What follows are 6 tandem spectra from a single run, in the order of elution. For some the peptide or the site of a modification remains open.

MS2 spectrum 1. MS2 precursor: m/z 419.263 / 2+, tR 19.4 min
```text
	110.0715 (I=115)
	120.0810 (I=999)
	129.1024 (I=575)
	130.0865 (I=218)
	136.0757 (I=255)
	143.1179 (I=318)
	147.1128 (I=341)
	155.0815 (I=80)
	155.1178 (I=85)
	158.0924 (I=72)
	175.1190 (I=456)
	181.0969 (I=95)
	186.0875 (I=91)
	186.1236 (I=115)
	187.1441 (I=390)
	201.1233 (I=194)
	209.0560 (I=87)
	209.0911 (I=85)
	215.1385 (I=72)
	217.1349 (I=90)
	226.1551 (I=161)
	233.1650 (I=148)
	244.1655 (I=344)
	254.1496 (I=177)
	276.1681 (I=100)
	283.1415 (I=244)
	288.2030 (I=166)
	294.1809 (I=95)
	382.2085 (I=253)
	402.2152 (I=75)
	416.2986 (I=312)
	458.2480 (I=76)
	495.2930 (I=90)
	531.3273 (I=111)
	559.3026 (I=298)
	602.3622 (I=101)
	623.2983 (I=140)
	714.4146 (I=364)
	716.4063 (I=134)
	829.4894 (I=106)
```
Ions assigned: 147.1128 y1 +K | 244.1655 y2 +P | 254.1496 b2 +(+26)-VQ | 382.2085 b3 +Q | 495.2930 b4 +L | 129.1024 y1-H2O | 130.0865 y1-NH3 | 226.1551 a2
Top hit: (+26)-VQQLVPK
Assignment confidence: high
Other possibilities: -

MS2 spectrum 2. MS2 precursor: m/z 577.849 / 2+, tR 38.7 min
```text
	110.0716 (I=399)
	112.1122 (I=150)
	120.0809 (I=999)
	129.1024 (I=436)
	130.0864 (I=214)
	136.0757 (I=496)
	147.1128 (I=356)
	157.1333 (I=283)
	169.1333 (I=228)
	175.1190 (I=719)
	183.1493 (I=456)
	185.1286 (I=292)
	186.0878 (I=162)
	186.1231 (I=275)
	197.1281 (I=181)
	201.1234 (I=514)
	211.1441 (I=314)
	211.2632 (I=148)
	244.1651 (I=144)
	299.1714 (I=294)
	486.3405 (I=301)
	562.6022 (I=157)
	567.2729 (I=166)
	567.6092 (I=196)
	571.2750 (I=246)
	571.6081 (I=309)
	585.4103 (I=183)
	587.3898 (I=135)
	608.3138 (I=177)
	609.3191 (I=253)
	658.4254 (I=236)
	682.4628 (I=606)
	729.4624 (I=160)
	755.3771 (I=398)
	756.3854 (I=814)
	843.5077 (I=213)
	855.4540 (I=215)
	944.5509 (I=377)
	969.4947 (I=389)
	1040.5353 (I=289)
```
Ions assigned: 175.1190 y1 +R | 587.3898 y5 | 658.4254 y6 +A | 729.4624 y7 +A | 843.5077 y8 +N | 944.5509 y9 +T | 211.1441 b2 +(+26)-LA | 112.1122 a1 | 183.1493 a2
Top hit: (+26)-LATNAAVTVLR
Assignment confidence: moderate
Other possibilities: -

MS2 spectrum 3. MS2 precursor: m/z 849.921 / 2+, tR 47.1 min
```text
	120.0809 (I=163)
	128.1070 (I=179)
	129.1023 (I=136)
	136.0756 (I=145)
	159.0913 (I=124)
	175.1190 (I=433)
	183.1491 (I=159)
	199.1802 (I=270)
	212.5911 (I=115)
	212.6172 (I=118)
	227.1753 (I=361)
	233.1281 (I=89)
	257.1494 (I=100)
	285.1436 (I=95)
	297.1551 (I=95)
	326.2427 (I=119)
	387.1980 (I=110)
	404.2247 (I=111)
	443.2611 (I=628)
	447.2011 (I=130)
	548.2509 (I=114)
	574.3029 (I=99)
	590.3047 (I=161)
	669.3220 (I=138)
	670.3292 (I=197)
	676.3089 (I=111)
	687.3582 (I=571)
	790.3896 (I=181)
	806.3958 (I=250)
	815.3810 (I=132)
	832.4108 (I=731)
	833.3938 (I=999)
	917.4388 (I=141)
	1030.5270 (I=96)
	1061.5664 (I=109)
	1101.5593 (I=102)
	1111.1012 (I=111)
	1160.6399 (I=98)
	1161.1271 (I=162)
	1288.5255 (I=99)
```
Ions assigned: 443.2611 y4 | 574.3029 y5 +M | 917.4388 y8 +DDL | 1030.5270 y9 +I | 1101.5593 y10 +A | 285.1436 b2 +(ac)-LE | 669.3220 b6 | 129.1023 y1-H2O | 128.1070 a1 | 257.1494 a2
Top hit: (ac)-LEQGQAIDDLMPAQK
Assignment confidence: very low
Other possibilities: -

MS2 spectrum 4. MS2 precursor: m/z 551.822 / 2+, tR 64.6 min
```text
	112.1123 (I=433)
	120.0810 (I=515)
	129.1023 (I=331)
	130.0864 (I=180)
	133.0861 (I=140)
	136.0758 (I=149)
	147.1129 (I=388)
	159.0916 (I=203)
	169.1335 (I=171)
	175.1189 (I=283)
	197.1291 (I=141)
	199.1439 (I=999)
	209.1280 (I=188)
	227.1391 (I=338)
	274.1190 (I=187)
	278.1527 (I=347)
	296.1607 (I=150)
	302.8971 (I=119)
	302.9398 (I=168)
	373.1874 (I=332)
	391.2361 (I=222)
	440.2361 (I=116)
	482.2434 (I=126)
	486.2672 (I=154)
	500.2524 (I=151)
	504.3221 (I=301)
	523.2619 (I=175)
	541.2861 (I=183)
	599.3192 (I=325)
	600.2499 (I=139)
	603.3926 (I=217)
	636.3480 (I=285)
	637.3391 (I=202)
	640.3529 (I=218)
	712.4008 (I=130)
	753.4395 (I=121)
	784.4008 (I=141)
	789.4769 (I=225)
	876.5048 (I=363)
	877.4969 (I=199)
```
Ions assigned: 147.1129 y1 +K | 278.1527 y2 +M | 391.2361 y3 +L | 504.3221 y4 +L | 603.3926 y5 +V | 789.4769 y6 +W | 876.5048 y7 +S | 227.1391 b2 +(+26)-LS | 500.2524 b4 +SW | 599.3192 b5 +V | 712.4008 b6 +L | 129.1023 y1-H2O | 130.0864 y1-NH3 | 209.1280 b2-H2O | 296.1607 b3-H2O | 482.2434 b4-H2O | 112.1123 a1 | 199.1439 a2 | 274.1190 int(SW) | 373.1874 int(SWV) | 159.0916 W immonium
Top hit: (+26)-LSSWVLLMK
Assignment confidence: high
Other possibilities: -

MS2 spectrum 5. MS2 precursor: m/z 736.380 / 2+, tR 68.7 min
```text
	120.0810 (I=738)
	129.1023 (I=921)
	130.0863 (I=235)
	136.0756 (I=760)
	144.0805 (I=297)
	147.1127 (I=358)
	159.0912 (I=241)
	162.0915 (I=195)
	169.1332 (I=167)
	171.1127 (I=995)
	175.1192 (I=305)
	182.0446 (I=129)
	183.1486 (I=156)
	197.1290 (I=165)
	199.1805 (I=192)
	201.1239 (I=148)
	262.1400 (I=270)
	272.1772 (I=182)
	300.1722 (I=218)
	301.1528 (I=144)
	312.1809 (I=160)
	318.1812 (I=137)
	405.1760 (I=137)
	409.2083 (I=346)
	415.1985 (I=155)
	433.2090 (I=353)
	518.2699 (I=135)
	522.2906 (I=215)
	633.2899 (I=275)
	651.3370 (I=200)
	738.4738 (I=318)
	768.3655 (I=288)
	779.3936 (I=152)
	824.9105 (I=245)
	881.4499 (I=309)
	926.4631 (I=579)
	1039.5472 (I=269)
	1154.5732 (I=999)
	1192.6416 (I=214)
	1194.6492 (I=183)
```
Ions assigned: 147.1127 y1 +K | 262.1400 y2 +D | 409.2083 y3 +F | 522.2906 y4 +I | 651.3370 y5 +E | 779.3936 y6 +Q | 926.4631 y7 +F | 1039.5472 y8 +I | 1154.5732 y9 +D | 318.1812 b2 +(ac)-FK | 433.2090 b3 +D | 129.1023 y1-H2O | 130.0863 y1-NH3 | 300.1722 b2-H2O | 301.1528 b2-NH3 | 415.1985 b3-H2O | 162.0915 a1 | 405.1760 int(FQE) | 120.0810 F immonium
Top hit: (ac)-FKDIFQEIFDK
Assignment confidence: high
Other possibilities: -

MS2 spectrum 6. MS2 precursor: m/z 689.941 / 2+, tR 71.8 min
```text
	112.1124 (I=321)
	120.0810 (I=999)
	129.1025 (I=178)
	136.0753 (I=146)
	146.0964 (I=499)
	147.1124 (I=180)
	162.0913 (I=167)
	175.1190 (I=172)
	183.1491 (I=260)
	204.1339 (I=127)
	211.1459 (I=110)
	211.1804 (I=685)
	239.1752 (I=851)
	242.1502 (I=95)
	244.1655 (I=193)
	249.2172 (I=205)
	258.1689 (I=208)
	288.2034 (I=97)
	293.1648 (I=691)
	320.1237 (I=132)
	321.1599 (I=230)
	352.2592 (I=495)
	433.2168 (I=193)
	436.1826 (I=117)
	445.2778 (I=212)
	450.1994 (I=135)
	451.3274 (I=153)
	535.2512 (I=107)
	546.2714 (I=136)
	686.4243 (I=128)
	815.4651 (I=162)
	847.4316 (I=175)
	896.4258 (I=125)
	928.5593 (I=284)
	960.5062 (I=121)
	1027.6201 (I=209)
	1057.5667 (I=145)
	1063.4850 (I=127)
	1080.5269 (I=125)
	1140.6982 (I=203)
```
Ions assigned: 147.1124 y1 +K | 445.2778 y4 +GLQ | 686.4243 y6 +LQ | 815.4651 y7 +E | 928.5593 y8 +L | 1027.6201 y9 +V | 1140.6982 y10 +L | 239.1752 b2 +(+26)-VL | 352.2592 b3 +L | 451.3274 b4 +V | 129.1025 y1-H2O | 211.1804 a2
Top hit: (+26)-VLLVLELQGLQK
Assignment confidence: moderate
Other possibilities: -

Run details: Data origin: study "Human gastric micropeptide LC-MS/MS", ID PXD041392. Taxon: Homo sapiens. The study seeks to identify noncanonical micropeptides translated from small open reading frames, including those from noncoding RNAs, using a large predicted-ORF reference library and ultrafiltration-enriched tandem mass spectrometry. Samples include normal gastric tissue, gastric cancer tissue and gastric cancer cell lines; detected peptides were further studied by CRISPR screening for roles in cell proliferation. Conditions of this sample: extract: 3-10 kDa ultrafiltration fraction. The protein sample was treated with trypsin for digestion. Fragmentation: HCD; instrument: Orbitrap Fusion Lumos.